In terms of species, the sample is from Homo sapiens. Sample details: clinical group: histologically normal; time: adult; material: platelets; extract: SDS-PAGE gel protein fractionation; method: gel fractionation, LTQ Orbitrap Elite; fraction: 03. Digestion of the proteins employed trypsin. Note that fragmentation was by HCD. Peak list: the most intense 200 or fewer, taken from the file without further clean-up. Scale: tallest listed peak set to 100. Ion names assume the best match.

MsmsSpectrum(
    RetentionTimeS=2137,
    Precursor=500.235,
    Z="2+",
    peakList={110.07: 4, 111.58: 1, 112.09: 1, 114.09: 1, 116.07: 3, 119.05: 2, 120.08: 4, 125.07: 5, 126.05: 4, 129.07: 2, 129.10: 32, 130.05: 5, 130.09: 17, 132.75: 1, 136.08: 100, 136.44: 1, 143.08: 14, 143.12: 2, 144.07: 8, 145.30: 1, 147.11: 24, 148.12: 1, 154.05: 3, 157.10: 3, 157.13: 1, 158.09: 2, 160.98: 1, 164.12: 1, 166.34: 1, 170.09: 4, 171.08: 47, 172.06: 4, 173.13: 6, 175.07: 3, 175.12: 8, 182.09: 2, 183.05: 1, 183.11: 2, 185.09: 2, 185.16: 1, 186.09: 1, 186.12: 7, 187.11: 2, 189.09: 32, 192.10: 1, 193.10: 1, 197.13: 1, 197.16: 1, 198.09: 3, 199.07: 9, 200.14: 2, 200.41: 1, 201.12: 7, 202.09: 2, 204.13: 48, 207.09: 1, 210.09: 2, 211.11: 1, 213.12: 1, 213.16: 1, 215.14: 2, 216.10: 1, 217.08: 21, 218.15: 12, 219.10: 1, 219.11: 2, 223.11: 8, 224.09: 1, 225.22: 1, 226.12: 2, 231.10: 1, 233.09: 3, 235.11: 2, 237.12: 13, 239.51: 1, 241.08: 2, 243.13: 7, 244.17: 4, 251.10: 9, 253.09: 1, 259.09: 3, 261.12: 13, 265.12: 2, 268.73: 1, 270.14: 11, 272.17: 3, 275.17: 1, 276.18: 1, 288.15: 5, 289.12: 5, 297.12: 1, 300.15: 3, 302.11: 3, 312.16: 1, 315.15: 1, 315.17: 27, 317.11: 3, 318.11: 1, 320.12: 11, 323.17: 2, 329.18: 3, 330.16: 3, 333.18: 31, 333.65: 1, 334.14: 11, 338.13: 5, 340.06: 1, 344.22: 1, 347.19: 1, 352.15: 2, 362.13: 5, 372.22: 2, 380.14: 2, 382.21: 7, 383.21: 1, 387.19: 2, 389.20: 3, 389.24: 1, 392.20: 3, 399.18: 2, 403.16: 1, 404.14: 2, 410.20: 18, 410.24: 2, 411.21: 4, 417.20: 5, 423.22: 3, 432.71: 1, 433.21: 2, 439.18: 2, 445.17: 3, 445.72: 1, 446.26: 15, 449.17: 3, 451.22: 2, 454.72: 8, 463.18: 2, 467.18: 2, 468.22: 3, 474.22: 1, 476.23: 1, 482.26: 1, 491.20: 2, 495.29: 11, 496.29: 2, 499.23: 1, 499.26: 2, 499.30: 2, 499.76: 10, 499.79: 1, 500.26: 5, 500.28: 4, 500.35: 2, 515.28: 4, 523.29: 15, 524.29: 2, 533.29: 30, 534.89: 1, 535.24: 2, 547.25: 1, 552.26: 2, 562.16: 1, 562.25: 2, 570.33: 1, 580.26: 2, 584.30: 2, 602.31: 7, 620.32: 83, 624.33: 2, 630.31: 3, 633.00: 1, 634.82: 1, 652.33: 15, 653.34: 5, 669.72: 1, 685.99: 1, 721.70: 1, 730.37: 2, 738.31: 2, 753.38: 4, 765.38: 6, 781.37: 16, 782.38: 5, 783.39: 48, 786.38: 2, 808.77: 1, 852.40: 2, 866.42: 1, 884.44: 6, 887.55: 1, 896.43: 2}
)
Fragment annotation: y1+ (147.11); y2+ (204.13); y3+ (333.18); y4+ (446.26); y5+ (533.29); y6+ (620.32); y7+ (783.39); y7++ (392.20); y8+ (884.44); b2+ (217.08); b3+ (380.14); b4+ (467.18); y1-H2O+ (129.10); y1-NH3+ (130.09); y2-H2O+ (186.12); y2-NH3+ (187.11); y3-H2O+ (315.17); y5-H2O+ (515.28); y6-H2O+ (602.31); y7-H2O+ (765.38); y8-H2O+ (866.42); b2-H2O+ (199.07); b3-H2O+ (362.13); b4-H2O+ (449.17); a2+ (189.09); a3+ (352.15); a4+ (439.18); int SL-CO (173.13); int SS (175.07); int SL-H2O (183.11); int SL (201.12); int LE-CO (215.14); int YS-CO (223.11); int YS-H2O (233.09); int TY-CO (237.12); int LE (243.13); int YS (251.10); int TY (265.12); int SSL-H2O (270.14); int SSL (288.15); int LEG (300.15); int SLE-H2O (312.16); int YSS-H2O (320.12); int SLE (330.16); int YSS (338.13); int SLEG (387.19); int SSLE (417.20); int YSSL (451.22); immonium Y (136.08); y1+ 13C (148.12)
Best hit: N(+0.98)TYSSLEGK
Chance of being right: 99%
PTMs: deamidation on N1; Intensity explained: 60%; Protein: Multimerin-1 (MMRN1, Q13201); Species: Homo sapiens; Measured neutral mass: 998.455 Da